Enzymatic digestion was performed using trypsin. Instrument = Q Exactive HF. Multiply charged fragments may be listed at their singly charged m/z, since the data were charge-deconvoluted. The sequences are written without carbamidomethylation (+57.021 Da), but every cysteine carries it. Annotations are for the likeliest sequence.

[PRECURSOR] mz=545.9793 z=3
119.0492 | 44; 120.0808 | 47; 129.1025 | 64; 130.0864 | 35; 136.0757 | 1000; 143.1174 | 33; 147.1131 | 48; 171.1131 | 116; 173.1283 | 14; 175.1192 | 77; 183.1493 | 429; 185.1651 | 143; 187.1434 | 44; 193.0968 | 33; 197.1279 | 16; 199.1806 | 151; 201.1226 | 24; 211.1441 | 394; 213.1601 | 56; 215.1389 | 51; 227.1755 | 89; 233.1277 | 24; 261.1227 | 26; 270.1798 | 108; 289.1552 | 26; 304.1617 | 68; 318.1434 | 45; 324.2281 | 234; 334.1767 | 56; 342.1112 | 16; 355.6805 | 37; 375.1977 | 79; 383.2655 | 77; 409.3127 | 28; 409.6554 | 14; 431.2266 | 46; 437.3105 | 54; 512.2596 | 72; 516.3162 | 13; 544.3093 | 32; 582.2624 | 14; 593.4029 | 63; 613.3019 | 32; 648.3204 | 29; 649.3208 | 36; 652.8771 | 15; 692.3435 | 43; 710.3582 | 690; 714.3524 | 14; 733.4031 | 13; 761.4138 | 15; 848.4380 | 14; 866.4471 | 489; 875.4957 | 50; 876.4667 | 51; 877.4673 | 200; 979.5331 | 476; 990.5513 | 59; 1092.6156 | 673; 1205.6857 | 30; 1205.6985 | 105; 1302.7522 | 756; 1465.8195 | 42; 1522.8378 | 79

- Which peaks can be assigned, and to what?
  147.1131 y1, 375.1977 y5, 512.2596 y6, 613.3019 y7, 710.3582 y8, 355.6805 y8(2+), 866.4471 y9, 979.5331 y10, 1092.6156 y11, 1205.6985 y12, 1302.7522 y13, 1465.8195 y14, 733.4031 y14(2+), 1522.8378 y15, 171.1131 b2, 334.1767 b3, 431.2266 b4, 544.3093 b5, 129.1025 y1-18, 130.0864 y1-17, 692.3435 y8-18, 848.4380 y9-18, 143.1174 a2, 516.3162 a5, 183.1493 internal PI-28, 199.1806 internal II-28, 211.1441 internal PI, 227.1755 internal II, 233.1277 internal YP-28, 261.1227 internal YP, 270.1798 internal IK(fo), 318.1434 internal GYP, 324.2281 internal PII, 383.2655 internal IIK(fo), 437.3105 internal PIII, 593.4029 internal PIIIK(fo), 136.0757 Imm-Y

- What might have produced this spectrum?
  * IGYPIIIK(fo)PTHGGGGK | probable

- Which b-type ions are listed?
  b2, b3, b4 and b5.

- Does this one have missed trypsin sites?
  No missed sites.

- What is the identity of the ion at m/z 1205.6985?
  The ion y12 gives the peak at m/z 1205.6985; it corresponds to the last 12 residues (IIIKPTHGGGGK), charge 1+.

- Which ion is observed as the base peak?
  At m/z 136.0757: Imm-Y, corresponding to the immonium ion of tyrosine.